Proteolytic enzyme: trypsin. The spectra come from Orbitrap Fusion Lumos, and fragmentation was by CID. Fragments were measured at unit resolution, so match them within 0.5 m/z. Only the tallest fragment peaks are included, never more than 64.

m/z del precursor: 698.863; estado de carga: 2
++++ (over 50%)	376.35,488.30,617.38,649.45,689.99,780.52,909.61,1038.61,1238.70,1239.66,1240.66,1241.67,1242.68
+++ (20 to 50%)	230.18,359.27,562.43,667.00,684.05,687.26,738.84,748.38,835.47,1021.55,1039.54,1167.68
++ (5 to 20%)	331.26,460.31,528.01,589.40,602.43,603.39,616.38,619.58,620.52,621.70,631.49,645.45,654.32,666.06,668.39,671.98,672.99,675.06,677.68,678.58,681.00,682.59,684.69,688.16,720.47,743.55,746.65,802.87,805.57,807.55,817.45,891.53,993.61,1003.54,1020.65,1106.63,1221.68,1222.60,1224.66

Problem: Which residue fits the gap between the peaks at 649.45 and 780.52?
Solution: gap=131.07; residue=methionine (M); residue mass=131.04

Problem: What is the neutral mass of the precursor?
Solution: From (m/z − 1.00728) × 2 we get 1395.711 Da.

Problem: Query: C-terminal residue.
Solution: K = lysine.

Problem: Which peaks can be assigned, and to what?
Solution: 331.26 = a1, 359.27 = b1, 376.35 = y1, 460.31 = a2, 488.30 = b2, 562.43 = y2, 589.40 = a3, 617.38 = b3, 631.49 = y3-H2O, 649.45 = y3, 689.99 = precursor-H2O++, 748.38 = b4, 780.52 = y4, 817.45 = b5-H2O, 835.47 = b5, 891.53 = y5-H2O, 909.61 = y5, 1003.54 = b6-H2O, 1020.65 = y6-H2O, 1021.55 = b6, 1038.61 = y6, 1039.54 = y6 iso1

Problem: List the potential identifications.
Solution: [TMT6plex]-EEEMSWK[TMT6plex] (prob. 99%)

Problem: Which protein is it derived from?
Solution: BRISC and BRCA1-A complex member 1 (BABAM1, Q9NWV8), residues 256 to 262.